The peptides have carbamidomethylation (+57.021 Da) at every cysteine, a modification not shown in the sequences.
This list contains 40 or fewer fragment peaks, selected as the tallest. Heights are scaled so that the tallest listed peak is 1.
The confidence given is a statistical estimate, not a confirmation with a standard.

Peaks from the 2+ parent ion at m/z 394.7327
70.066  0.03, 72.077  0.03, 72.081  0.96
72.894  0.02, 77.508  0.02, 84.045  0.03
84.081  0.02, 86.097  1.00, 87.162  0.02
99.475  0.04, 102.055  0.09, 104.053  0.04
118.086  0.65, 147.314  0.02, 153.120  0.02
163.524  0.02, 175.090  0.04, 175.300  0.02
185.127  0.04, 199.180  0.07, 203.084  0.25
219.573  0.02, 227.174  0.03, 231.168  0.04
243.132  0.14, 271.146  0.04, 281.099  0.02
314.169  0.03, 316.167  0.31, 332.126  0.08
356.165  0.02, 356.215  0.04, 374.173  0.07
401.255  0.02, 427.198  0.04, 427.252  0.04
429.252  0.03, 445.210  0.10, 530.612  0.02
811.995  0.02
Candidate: MAIIELV (confidence 0.95)
Mods: none
Chemical formula: C36H65N7O10S
Error: -0.7 ppm
Protein: Large ribosomal subunit protein bL17c (PTTT1_LOCUS1929, A0A8J9SMA6)
Position in protein: 110-116
Organism: Phaeodactylum tricornutum
Observed mass: 787.451 Da
Residues whose order the peaks leave open: M1-A2
Ions assigned:
m/z 72.081: imm V
m/z 84.045: imm E-H2O
m/z 86.097: imm L/I
m/z 102.055: imm E
m/z 104.053: imm M
m/z 118.086: y1
m/z 175.090: a2
m/z 185.127: internal AI
m/z 199.180: internal II-CO
m/z 203.084: b2
m/z 227.174: internal II
m/z 231.168: y2
m/z 243.132: internal IE
m/z 316.167: b3
m/z 356.215: internal IIE
m/z 401.255: a4
m/z 427.252: internal AIIE
m/z 429.252: b4

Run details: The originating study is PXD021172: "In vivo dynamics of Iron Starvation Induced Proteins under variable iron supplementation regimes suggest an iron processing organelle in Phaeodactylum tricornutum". Species sampled: Phaeodactylum tricornutum. Protein digestion was performed with trypsin. MS/MS acquired on Q Exactive Plus.